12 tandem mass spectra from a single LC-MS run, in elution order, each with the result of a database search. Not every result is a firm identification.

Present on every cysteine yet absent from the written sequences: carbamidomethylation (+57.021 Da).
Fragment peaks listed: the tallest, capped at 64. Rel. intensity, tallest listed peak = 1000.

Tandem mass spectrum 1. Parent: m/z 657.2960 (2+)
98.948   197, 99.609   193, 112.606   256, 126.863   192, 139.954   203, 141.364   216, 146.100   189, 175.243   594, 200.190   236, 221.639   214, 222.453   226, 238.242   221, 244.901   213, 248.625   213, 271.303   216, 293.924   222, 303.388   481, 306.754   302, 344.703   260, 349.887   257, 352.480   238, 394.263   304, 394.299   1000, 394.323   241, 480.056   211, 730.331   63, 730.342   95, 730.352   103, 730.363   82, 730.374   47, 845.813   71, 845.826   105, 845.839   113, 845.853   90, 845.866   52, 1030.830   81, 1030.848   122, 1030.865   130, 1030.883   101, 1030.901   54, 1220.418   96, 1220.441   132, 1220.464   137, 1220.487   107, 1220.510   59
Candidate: no peptide assigned

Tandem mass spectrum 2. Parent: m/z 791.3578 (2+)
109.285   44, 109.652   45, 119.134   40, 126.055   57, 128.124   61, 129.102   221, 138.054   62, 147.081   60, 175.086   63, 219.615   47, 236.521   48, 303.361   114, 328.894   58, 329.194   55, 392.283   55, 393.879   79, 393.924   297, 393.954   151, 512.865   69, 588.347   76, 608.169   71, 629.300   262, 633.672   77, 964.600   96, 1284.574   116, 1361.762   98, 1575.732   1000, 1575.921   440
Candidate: no peptide assigned

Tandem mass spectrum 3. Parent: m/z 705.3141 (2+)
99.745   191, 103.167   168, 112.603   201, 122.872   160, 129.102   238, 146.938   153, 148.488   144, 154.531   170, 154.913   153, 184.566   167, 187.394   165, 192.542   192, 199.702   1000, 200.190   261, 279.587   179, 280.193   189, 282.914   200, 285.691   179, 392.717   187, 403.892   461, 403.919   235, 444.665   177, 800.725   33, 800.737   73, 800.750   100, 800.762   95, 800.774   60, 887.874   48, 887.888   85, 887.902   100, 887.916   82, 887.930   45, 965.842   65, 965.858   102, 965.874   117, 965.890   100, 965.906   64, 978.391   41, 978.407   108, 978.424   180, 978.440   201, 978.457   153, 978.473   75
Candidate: unassigned

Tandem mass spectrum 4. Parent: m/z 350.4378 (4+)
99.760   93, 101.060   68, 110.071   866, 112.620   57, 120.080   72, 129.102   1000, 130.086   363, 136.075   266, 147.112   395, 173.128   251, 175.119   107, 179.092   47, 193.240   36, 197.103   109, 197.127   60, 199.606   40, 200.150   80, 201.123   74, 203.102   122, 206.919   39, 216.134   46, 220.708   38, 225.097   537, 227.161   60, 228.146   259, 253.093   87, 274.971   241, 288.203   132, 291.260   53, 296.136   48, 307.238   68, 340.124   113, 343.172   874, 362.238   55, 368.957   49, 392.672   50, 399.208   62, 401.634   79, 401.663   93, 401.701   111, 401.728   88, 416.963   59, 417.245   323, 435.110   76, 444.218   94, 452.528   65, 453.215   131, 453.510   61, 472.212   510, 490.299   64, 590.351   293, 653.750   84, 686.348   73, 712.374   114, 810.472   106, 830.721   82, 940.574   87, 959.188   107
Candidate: RADELSHDLSKK, good, 90%
Monoisotopic mass: 1397.7263 Da | Protein match: LTD domain-containing protein (A0A5K4FFR4) | Species: Schistosoma mansoni | Residues the ladder does not order: R1-A2, L5-H7, D8-L9, S10-K11
Ion assignments: y1 (147.112); y3 (362.238); y5 (590.351); b2 (228.146); b3 (343.172); b4 (472.212); y1-H2O (129.102); y1-NH3 (130.086); y7-NH3^2+ (399.208); a2 (200.150); a4 (444.218); internal SHD (340.124); immonium H (110.071)

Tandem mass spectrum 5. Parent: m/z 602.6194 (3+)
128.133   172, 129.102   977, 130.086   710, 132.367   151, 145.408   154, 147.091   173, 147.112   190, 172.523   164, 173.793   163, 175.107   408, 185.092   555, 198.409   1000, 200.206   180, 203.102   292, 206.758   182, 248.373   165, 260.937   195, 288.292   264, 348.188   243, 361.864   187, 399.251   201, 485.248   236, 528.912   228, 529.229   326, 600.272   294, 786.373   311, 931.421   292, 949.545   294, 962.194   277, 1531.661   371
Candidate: TTLTTEGTSQSVDHSNK, good, 90%
Monoisotopic mass: 1804.8439 Da | Protein match: Rab-GAP TBC domain-containing protein (A0A5K4FBH7) | Species: Schistosoma mansoni | Residues the ladder does not order: L3-Q10, S11-V12, S15-N16
Ion assignments: y1 (147.112); y3 (348.188); y4 (485.248); y5 (600.272); y7 (786.373); b2 (203.102); y1-H2O (129.102); y1-NH3 (130.086); b2-H2O (185.092); a2 (175.107)

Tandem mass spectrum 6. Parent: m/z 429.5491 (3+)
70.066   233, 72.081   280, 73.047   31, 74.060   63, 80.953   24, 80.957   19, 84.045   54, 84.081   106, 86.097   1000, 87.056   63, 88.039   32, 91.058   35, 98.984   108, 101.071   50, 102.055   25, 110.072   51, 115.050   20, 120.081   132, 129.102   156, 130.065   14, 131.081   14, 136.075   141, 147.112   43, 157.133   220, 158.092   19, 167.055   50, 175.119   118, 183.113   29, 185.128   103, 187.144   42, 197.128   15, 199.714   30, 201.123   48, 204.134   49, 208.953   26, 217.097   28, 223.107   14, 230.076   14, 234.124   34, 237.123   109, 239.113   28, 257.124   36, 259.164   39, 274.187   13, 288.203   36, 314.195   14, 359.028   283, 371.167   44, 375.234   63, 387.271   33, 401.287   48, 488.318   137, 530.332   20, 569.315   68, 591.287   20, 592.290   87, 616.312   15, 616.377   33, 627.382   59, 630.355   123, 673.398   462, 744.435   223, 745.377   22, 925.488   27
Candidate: unidentified
Some peaks fit a peptide that may have been co-isolated: LAGQLTVR, 2+, precursor 429.26. Ions: y1 (175.119); b2 (185.128); y2 (274.187); y3 (375.234); y4 (488.318); y5 (616.377); y6 (673.398); y7 (744.435)

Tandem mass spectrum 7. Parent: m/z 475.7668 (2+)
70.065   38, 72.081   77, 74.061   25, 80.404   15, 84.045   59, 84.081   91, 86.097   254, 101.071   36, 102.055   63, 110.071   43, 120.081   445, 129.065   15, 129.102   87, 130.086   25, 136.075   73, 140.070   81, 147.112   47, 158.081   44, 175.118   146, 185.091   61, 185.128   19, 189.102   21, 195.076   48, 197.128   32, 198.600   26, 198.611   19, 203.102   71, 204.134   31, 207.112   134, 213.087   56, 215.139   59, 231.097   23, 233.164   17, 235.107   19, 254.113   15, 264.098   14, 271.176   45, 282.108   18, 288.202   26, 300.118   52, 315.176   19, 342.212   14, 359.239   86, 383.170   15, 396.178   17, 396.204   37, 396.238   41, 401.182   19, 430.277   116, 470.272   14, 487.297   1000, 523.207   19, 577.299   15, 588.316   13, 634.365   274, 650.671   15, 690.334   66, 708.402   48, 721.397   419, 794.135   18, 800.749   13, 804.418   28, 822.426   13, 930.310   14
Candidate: unknown
Some peaks fit a peptide that may have been co-isolated: ETSFGAALR, 2+, precursor 476.25. Ions: y1 (175.118); b2 (231.097); y2 (288.202); y3 (359.239); y4 (430.277); y5 (487.297); y6 (634.365); y7 (721.397)

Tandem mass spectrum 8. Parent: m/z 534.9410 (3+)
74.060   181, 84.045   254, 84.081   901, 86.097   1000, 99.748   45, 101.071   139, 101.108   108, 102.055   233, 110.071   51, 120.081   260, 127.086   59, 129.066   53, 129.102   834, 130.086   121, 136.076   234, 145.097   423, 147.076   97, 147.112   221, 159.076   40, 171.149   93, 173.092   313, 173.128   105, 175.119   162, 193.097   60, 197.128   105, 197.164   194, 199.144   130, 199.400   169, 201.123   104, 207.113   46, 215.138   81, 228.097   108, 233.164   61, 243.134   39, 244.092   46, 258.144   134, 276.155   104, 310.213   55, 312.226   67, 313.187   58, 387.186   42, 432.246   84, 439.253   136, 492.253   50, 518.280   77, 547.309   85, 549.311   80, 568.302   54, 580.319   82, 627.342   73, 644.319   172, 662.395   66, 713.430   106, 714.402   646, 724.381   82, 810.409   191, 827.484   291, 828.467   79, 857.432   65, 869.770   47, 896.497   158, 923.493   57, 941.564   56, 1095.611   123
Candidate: SSSASLFLSGPHPTSK, fair, 75%
Ion assignments: y1 (147.112); y1^2+ (74.060); y4 (432.246); y8 (810.409); y9 (923.493); y1-H2O (129.102); y1-NH3 (130.086); b3-H2O (244.092); a2 (147.076); internal LSG (258.144); immonium K-NH3 (84.081); immonium L/I (86.097); immonium K (101.108); immonium H (110.071); immonium F (120.081)

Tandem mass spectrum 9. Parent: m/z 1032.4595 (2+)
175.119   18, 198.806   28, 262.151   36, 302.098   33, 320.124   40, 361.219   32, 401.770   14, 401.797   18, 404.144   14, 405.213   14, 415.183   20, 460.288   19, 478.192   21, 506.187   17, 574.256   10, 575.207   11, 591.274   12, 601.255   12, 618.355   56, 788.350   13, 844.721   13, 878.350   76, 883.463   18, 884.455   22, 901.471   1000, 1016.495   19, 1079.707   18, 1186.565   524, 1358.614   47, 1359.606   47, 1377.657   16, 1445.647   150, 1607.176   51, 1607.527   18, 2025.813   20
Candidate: none found

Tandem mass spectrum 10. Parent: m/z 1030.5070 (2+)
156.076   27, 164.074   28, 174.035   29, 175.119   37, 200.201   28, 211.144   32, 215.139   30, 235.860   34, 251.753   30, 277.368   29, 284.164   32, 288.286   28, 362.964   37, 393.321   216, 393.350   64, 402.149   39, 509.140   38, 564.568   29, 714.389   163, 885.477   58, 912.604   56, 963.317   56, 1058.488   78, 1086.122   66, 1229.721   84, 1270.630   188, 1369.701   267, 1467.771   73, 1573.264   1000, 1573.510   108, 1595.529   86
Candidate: FDSNNIVLVDNDGNPLGTR, good, 90%
Monoisotopic mass: 2058.9970 Da | Protein match: Large ribosomal subunit protein uL14m (A0A5K4EZE6) | Species: Schistosoma mansoni | Residues the ladder does not order: F1-I6, L8-V9, D10-D12, G13-T18
Ion assignments: y1 (175.119); y7 (714.389); y10 (1058.488); y12 (1270.630); y13 (1369.701)

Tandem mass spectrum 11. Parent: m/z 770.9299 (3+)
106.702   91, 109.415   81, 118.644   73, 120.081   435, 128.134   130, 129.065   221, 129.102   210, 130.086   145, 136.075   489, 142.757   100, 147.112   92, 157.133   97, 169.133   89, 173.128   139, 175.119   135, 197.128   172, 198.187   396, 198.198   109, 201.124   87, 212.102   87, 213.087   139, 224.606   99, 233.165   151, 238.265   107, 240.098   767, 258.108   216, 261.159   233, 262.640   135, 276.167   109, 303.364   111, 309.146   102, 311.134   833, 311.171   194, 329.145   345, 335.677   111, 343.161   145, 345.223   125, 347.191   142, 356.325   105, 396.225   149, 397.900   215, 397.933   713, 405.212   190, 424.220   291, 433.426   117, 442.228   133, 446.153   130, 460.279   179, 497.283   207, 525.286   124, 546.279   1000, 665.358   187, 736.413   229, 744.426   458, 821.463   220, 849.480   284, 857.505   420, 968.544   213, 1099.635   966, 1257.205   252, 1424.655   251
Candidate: not identified

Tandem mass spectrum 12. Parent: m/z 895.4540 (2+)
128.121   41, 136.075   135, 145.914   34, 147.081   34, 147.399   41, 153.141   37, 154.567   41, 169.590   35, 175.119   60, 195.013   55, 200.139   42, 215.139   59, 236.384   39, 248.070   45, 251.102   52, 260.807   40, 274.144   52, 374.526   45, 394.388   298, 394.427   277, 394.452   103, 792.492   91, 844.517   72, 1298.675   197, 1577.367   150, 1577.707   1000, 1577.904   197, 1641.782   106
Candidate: not identified

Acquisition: Material from Schistosoma mansoni was analysed. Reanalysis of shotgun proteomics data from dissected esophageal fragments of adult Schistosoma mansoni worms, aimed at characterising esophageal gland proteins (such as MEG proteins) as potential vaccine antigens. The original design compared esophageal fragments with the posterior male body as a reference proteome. Protein digestion was performed with trypsin. The measurements were made on Q Exactive HF.